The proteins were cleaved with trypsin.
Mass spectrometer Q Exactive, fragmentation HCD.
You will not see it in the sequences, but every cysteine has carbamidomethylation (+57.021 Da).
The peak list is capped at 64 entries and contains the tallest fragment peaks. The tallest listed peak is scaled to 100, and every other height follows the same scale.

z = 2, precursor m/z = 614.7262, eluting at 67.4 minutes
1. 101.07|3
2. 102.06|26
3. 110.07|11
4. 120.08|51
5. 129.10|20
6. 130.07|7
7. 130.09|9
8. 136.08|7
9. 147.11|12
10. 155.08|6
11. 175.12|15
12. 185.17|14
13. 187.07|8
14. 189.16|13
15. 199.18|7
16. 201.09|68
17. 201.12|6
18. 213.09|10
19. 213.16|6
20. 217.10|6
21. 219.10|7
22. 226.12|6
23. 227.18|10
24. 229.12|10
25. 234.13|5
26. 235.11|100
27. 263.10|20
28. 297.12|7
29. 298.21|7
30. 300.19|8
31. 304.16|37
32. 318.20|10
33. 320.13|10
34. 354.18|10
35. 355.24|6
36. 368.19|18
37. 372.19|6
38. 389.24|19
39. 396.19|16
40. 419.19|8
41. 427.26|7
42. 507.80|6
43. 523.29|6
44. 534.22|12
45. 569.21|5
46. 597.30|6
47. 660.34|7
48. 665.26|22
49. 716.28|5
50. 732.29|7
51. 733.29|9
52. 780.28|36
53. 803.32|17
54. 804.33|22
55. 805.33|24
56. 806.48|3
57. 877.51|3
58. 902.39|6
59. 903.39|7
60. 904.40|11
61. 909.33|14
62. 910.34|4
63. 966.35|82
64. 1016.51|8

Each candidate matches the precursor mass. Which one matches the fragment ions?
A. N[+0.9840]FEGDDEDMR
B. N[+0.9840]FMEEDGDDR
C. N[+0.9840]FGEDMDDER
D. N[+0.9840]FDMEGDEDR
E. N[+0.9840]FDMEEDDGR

C, peptide N[+0.9840]FGEDMDDER. Per candidate, the matched b and y ions number 5 for A, 3 for B, 10 for C, 5 for D and 3 for E.

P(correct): 98%
Ion assignments:
mz,ion
102.06,Imm-E
120.08,Imm-F
175.12,y(1)
187.07,internal-GE
235.11,a(2)
263.10,b(2)
304.16,y(2)
320.13,b(3)
419.19,y(3)
534.22,y(4)
665.26,y(5)
780.28,y(6)
909.33,y(7)
966.35,y(8)